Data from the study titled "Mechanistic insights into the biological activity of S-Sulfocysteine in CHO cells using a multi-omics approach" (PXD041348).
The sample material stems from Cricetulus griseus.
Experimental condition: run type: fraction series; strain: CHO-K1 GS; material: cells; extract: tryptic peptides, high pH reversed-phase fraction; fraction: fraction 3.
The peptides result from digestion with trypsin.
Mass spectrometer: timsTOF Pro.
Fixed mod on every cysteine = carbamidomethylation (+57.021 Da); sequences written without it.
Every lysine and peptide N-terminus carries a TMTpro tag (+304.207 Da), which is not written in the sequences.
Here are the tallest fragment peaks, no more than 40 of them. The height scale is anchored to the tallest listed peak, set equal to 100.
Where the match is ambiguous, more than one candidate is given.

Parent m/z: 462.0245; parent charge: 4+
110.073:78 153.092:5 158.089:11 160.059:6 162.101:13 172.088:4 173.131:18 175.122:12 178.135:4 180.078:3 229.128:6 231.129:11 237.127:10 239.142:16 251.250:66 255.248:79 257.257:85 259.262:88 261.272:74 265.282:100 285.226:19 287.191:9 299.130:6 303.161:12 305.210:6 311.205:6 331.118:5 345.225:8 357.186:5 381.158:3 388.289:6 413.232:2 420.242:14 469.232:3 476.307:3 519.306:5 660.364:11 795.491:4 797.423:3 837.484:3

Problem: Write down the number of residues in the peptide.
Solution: 11 residues long.

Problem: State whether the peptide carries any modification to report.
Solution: None to report.

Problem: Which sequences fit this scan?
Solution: DVKPHSLDGLR, 0.99

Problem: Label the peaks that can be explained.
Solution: 110.073 is immonium H | 420.242 is b1 | 175.122 is y1 | 660.364 is y6 | 345.225 is y3 | 519.306 is b2 | 476.307 is b3++ | 797.423 is y7

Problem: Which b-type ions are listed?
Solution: b1, b2 and b3.

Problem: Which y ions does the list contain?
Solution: y1, y3, y6 and y7.

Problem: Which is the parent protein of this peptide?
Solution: Transmembrane 9 superfamily member (Tm9sf1, G3HDD7), residues 183 to 193.